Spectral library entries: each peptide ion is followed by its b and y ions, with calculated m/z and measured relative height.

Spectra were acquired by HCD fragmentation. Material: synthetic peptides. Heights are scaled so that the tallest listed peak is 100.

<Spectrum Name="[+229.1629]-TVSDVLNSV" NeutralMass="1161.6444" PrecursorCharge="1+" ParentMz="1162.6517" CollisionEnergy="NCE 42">
<mz>205.118 331.218 430.286 517.318 632.345 731.414 844.498</mz>
<I>1 42 15 8 100 9 2</I>
<ann>"y2+" "b1+" "b2+" "b3+" "b4+" "b5+" "b6+"</ann>
</Spectrum>

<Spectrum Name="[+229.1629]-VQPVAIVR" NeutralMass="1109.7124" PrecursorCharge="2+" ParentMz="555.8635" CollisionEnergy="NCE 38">
<mz>175.119 274.187 327.719 329.239 387.271 457.297 458.309 554.350 557.377 653.418 654.430 724.456 782.488 837.540 936.608</mz>
<I>100 9 6 64 5 73 15 3 3 21 51 66 34 31 11</I>
<ann>"y1+" "y2+" "y6++" "b1+" "y3+" "b2+" "y4+" "b3+" "y5+" "b4+" "y6+" "b5+" "y7+" "b6+" "b7+"</ann>
</Spectrum>

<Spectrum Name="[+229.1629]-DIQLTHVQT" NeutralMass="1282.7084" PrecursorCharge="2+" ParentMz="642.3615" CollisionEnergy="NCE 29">
<mz>248.124 345.197 347.193 458.281 469.269 484.251 518.803 582.832 586.340 699.424 800.472 937.530 1036.599</mz>
<I>9 2 6 3 100 8 66 75 7 15 38 13 9</I>
<ann>"y2+" "b1+" "y3+" "b2+" "b6++" "y4+" "b7++" "b8++" "b3+" "b4+" "b5+" "b6+" "b7+"</ann>
</Spectrum>

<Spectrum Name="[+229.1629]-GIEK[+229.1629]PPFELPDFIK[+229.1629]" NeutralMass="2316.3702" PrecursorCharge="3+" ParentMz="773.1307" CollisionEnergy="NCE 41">
<mz>287.192 376.276 400.276 424.758 443.792 481.300 489.360 492.318 529.318 540.845 614.379 619.355 636.428 678.900 716.408 735.442 751.455 783.968 841.482 848.508 886.576 895.037 915.016 961.592 971.558 983.629 1090.635 1227.750 1237.703 1334.756 1356.793 1431.808 1469.877</mz>
<I>24 79 23 3 43 2 28 27 52 2 41 3 73 100 9 21 20 1 24 91 32 2 3 14 1 3 6 3 4 7 7 15 2</I>
<ann>"b1+" "y1+" "b2+" "y5++" "b4++" "y6++" "y2+" "b5++" "b3+" "b6++" "b7++" "y8++" "y3+" "b8++" "y10++" "b9++" "y4+" "b10++" "b11++" "y5+" "b4+" "y11++" "b12++" "y6+" "b13++" "b5+" "y7+" "b7+" "y8+" "y9+" "b8+" "y10+" "b9+"</ann>
</Spectrum>

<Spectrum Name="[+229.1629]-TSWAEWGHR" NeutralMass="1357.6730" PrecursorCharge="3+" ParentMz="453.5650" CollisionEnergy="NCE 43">
<mz>156.593 175.119 185.103 312.178 331.218 369.199 418.250 555.279 604.329 675.366 684.321 755.358 804.409</mz>
<I>6 81 3 15 44 60 100 46 47 24 14 8 6</I>
<ann>"y2++" "y1+" "y3++" "y2+" "b1+" "y3+" "b2+" "y4+" "b3+" "b4+" "y5+" "y6+" "b5+"</ann>
</Spectrum>

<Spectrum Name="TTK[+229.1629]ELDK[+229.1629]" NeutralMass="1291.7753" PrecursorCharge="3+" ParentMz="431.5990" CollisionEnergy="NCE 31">
<mz>203.103 246.155 280.684 302.697 345.205 376.276 401.747 491.303 545.847 560.361 596.371 604.387 689.403 733.429</mz>
<I>10 2 2 1 8 43 1 100 51 16 9 27 19 12</I>
<ann>"b2+" "y2++" "b3++" "y3++" "b4++" "y1+" "b5++" "y2+" "y5++" "b3+" "y6++" "y3+" "b4+" "y4+"</ann>
</Spectrum>

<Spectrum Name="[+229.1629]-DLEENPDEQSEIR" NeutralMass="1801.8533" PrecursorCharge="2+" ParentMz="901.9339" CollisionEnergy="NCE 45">
<mz>175.119 288.203 345.197 417.246 458.281 504.278 587.324 632.336 716.366 761.379 830.409 876.406 927.462 973.458 1042.489 1087.501 1171.532 1216.544 1458.671</mz>
<I>54 45 100 4 26 5 36 10 23 22 21 2 1 6 5 2 1 2 2</I>
<ann>"y1+" "y2+" "b1+" "y3+" "b2+" "y4+" "b3+" "y5+" "b4+" "y6+" "b5+" "y7+" "b6+" "y8+" "b7+" "y9+" "b8+" "y10+" "y12+"</ann>
</Spectrum>

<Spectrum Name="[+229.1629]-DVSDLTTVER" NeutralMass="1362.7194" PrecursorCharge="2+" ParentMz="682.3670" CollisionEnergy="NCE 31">
<mz>175.119 304.162 345.197 403.230 444.266 504.278 531.298 605.325 646.325 718.409 759.409 833.436 860.456 920.468 961.504 1019.537 1060.572 1189.615</mz>
<I>53 5 35 5 13 4 8 6 100 88 25 9 21 24 22 38 12 28</I>
<ann>"y1+" "y2+" "b1+" "y3+" "b2+" "y4+" "b3+" "y5+" "b4+" "y6+" "b5+" "y7+" "b6+" "y8+" "b7+" "y9+" "b8+" "b9+"</ann>
</Spectrum>

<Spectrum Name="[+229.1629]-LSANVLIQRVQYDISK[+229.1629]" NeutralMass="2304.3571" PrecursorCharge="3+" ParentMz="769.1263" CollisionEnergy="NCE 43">
<mz>343.254 376.276 430.286 463.308 501.323 576.392 612.885 615.366 619.359 691.419 714.435 726.448 739.930 796.472 827.519 846.006 854.482 865.494 903.028 938.546 940.603 982.062 982.541 1068.661 1081.609</mz>
<I>71 88 41 67 24 75 11 100 6 25 80 3 3 4 62 3 21 34 3 4 20 10 23 5 11</I>
<ann>"b1+" "y1+" "b2+" "y2+" "b3+" "y3+" "b9++" "b4+" "y8++" "y4+" "b5+" "b11++" "y10++" "y11++" "b6+" "y12++" "y5+" "b13++" "y13++" "y14++" "b7+" "y15++" "y6+" "b8+" "y7+"</ann>
</Spectrum>

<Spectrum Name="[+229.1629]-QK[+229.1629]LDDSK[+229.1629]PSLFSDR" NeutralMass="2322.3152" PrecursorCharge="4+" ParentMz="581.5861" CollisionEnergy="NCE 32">
<mz>120.081 175.119 358.247 377.178 414.789 472.302 501.643 524.246 529.816 533.994 563.005 573.332 589.840 600.699 633.356 637.330 649.722 656.039 678.733 690.870 717.075 748.383 751.961 804.925 821.415</mz>
<I>2 58 7 2 5 33 22 3 50 1 9 3 2 17 52 2 15 10 8 24 100 6 3 5 11</I>
<ann>"imm F" "y1+" "b2++" "y3+" "b3++" "b4++" "b7+++" "y4+" "b5++" "b8+++" "b9+++" "b6++" "y8++" "b10+++" "y9++" "y5+" "b11+++" "y13+++" "b12+++" "y10++" "b13+++" "y11++" "b7++" "y12++" "y7+"</ann>
</Spectrum>

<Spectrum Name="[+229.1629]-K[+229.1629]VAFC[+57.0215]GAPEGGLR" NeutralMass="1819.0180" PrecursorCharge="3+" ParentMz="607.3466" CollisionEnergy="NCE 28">
<mz>175.119 294.218 314.674 343.752 379.270 402.246 452.805 531.289 532.820 561.331 587.428 596.849 628.341 699.378 709.897 738.408 756.400 757.534 766.918 823.460 916.431 1063.499 1134.536 1192.691</mz>
<I>22 11 12 24 48 47 27 4 30 30 3 100 41 5 54 5 22 3 27 12 14 14 5 6</I>
<ann>"y1+" "b1++" "y6++" "b2++" "b3++" "y4+" "b4++" "y5+" "b5++" "b6++" "b1+" "b7++" "y6+" "y7+" "b9++" "b10++" "y8+" "b3+" "b11++" "b12++" "y9+" "y10+" "y11+" "b7+"</ann>
</Spectrum>

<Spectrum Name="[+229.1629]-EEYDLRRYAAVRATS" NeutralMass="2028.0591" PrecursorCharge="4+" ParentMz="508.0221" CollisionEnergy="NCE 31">
<mz>359.213 421.914 488.255 514.611 604.341 766.346</mz>
<I>1 100 5 5 2 22</I>
<ann>"b1+" "y11+++" "b2+" "y13+++" "y6+" "b4+"</ann>
</Spectrum>